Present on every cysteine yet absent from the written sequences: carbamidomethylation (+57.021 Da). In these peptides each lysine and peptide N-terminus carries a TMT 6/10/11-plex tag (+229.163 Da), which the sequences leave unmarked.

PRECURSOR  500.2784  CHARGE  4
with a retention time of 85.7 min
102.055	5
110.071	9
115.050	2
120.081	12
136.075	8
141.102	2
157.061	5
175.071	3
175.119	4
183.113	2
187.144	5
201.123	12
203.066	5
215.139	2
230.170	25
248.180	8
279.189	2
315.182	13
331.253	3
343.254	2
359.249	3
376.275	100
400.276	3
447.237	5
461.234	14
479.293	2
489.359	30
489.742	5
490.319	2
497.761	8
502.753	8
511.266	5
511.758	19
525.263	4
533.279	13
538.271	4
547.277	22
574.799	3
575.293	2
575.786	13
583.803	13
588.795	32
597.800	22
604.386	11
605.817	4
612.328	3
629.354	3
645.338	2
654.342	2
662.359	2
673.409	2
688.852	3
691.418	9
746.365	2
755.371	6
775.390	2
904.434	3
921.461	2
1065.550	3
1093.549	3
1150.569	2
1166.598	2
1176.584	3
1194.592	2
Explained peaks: y1 +K 376.28, y2 +I 489.36, y3 +D 604.39, y4 +S 691.42, b3 +QRD 629.35, b3²⁺ 315.18, b5 +YE 921.46, b5²⁺ 461.23, b6²⁺ +T 511.76, b7 +A 1093.55, b7²⁺ 547.28, b8 +T 1194.59, b8²⁺ 597.80, b9²⁺ +L 654.34, b11²⁺ +SD 755.37, y1-NH3 359.25, y4-H2O 673.41, b3-NH3 612.33, b4-NH3 775.39, b5-NH3 904.43, b6-H2O²⁺ 502.75, b7-H2O²⁺ 538.27, b8-H2O 1176.58, b8-H2O²⁺ 588.80, b9-H2O²⁺ 645.34, b10-H2O²⁺ 688.85, b11-H2O²⁺ 746.37, a7 1065.55, a8 1166.60, int(SD-CO) 175.07, int(LS-H2O) 183.11, int(TL-CO) 187.14, int(LS) 201.12, int(SD) 203.07, int(TL) 215.14, imm E 102.06, imm Y 136.08, tag ion 230.17
First choice: QRDYETATLSDIK
Conf.: almost certain
Modifications: only the fixed ones | Elemental formula: C81[13C]8H146N20[15N]2O29 | Error: +0.5 ppm | Bonds covered: 9 of 12 | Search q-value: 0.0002 | Protein match: Alpha-actinin-4 (Actn4, P57780) | Residues: 439-451 | Neutral mass: 1997.084 Da | Order not shown by the fragments: Q1-D3, Y4-E5

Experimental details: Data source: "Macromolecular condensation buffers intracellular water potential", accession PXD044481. Sample origin: Mus musculus. Sample details: material: primary lung fibroblasts; tmt channels: control, hypoosmotic, hyperosmotic, low temperature, high temperature (duplicates) mixed in one run. The protease used was trypsin. For these measurements the instrument was Q Exactive and fragmentation was done by HCD.